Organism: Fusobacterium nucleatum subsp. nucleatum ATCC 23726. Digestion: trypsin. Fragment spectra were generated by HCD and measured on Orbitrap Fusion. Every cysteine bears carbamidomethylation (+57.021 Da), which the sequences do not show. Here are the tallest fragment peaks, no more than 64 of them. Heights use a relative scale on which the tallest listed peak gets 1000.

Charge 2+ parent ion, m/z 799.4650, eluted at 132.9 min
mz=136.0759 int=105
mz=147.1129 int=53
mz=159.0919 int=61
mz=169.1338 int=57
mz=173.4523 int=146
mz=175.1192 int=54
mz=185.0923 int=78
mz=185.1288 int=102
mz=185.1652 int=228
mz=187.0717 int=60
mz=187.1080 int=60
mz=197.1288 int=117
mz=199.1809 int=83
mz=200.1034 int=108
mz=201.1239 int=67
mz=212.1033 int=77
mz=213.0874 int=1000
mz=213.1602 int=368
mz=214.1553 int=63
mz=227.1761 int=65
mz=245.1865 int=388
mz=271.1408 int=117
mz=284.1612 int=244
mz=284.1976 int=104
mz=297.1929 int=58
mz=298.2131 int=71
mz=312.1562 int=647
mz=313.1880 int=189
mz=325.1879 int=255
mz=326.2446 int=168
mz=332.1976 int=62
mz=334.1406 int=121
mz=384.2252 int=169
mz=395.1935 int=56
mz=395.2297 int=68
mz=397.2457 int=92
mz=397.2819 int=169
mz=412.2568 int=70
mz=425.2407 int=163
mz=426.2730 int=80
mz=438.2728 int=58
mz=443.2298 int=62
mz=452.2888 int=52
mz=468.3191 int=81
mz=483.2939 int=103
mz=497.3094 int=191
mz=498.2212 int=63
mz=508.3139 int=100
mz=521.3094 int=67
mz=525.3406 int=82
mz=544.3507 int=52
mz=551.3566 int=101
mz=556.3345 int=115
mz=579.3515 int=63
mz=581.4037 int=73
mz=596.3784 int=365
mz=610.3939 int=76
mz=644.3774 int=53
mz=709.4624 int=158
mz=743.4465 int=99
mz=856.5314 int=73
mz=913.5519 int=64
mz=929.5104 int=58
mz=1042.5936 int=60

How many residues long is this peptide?
It has 15 residues.

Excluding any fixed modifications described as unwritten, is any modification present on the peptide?
Negative.

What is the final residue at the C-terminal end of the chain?
Leucine or isoleucine (L/I)

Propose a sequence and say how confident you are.
VLLAQALFGEPDVLL
Chance of being right: 0.99

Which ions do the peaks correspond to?
a(2) 185.1652 | b(2) 213.1602 | y(2)-H2O 227.1761 | y(2) 245.1865 | int(AQA) 271.1408 | int(LLA) 298.2131 | int(PDV) 312.1562 | int(LAQ) 313.1880 | b(3) 326.2446 | int(ALF) 332.1976 | int(FGE) 334.1406 | int(LAQA) 384.2252 | b(4) 397.2819 | int(PDVL) 425.2407 | int(LLAQ) 426.2730 | b(5)-NH3 508.3139 | b(5) 525.3406 | y(5) 556.3345 | b(6)-NH3 579.3515 | b(6) 596.3784 | b(7) 709.4624 | b(8) 856.5314 | b(9) 913.5519 | b(10) 1042.5936

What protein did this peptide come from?
ABC transporter, ATP-binding protein (HMPREF0397_0640, D5RBQ5), residues 164 to 178.

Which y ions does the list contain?
y2 and y5.

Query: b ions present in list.
b2, b3, b4, b5, b6, b7, b8, b9 and b10.